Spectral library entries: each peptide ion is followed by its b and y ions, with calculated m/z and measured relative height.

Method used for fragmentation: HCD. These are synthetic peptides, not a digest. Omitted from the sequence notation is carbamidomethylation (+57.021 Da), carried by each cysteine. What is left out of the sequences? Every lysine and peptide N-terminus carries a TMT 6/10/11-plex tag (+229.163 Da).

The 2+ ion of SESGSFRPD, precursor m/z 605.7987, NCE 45
(231.0975 100) = y2+
(317.2022 25) = b1+
(387.1987 15) = y3+
(446.2448 38) = b2+
(490.7536 36) = b7++
(533.2769 26) = b3+
(534.2671 11) = y4+
(539.2800 10) = b8++
(590.2983 49) = b4+
(677.3303 84) = b5+
(765.3526 34) = y7+
(824.3987 34) = b6+
(894.3952 12) = y8+

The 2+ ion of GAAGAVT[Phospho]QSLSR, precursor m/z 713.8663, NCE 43
(175.1190 87) = y1+
(262.1510 13) = y2+
(287.1917 30) = b1+
(358.2288 33) = b2+
(375.2350 10) = y3+
(429.2659 24) = b3+
(462.2671 13) = y4+
(486.2874 50) = b4+
(557.3245 100) = b5+
(590.3256 20) = y5+
(656.3929 30) = b6+

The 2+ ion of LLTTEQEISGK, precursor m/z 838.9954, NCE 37
(343.2543 100) = b1+
(376.2757 21) = y1+
(433.2972 37) = y2+
(456.3383 62) = b2+
(520.3292 69) = y3+
(557.3860 34) = b3+
(633.4133 36) = y4+
(658.4337 17) = b4+
(762.4559 21) = y5+
(787.4763 27) = b5+
(890.5145 21) = y6+
(915.5349 19) = b6+
(1019.5571 14) = y7+
(1044.5775 32) = b7+
(1120.6047 18) = y8+
(1157.6615 13) = b8+
(1221.6525 22) = y9+
(1244.6936 6) = b9+
(1301.7150 2) = b10+
(1334.7365 17) = y10+

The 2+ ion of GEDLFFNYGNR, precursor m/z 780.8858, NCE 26
(175.1190 18) = y1+
(287.1917 4) = b1+
(289.1619 2) = y2+
(346.1833 4) = y3+
(416.2343 12) = b2+
(509.2467 7) = y4+
(531.2612 100) = b3+
(623.2896 5) = y5+
(644.3453 16) = b4+
(770.3580 10) = y6+
(791.4137 23) = b5+
(917.4265 13) = y7+
(938.4821 18) = b6+
(1030.5105 86) = y8+
(1052.5250 21) = b7+
(1145.5375 13) = y9+
(1215.5884 12) = b8+
(1272.6099 5) = b9+
(1274.5801 4) = y10+
(1386.6527 14) = b10+

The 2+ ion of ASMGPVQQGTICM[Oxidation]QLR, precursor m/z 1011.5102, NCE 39
(175.1190 51) = y1+
(288.2030 9) = y2+
(301.2073 73) = b1+
(388.2393 100) = b2+
(416.2616 16) = y3+
(519.2798 54) = b3+
(576.3013 71) = b4+
(673.3541 12) = b5+
(723.3276 3) = y5+
(772.4225 46) = b6+
(900.4811 34) = b7+
(994.4808 4) = y8+
(1028.5397 12) = b8+
(1085.5610 8) = b9+
(1186.6088 25) = b10+
(1299.6929 6) = b11+

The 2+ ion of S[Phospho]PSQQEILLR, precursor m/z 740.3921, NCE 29
(175.1190 40) = y1+
(288.2030 7) = y2+
(397.1686 100) = b1+
(401.2871 11) = y3+
(514.3712 19) = y4+
(643.4138 5) = y5+
(771.4723 9) = y6+
(837.3705 2) = b5+
(899.5309 7) = y7+
(966.4131 9) = b6+
(986.5629 5) = y8+
(1079.4972 5) = b7+
(1083.6157 73) = y9+
(1192.5812 5) = b8+
(1305.6653 4) = b9+

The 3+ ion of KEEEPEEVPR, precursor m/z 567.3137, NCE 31
(175.1190 15) = y1+
(272.1717 13) = y2+
(294.2177 7) = b1++
(358.7390 21) = b2++
(363.6927 9) = y6++
(371.2401 35) = y3+
(423.2603 27) = b3++
(487.7816 68) = b4++
(500.2827 19) = y4+
(536.3080 6) = b5++
(600.8293 41) = b6++
(629.3253 3) = y5+
(665.3505 100) = b7++
(714.8848 48) = b8++
(726.3781 39) = y6+
(763.4111 9) = b9++
(845.5133 1) = b3+
(855.4207 10) = y7+
(974.5559 5) = b4+
(984.4633 8) = y8+
(1113.5059 4) = y9+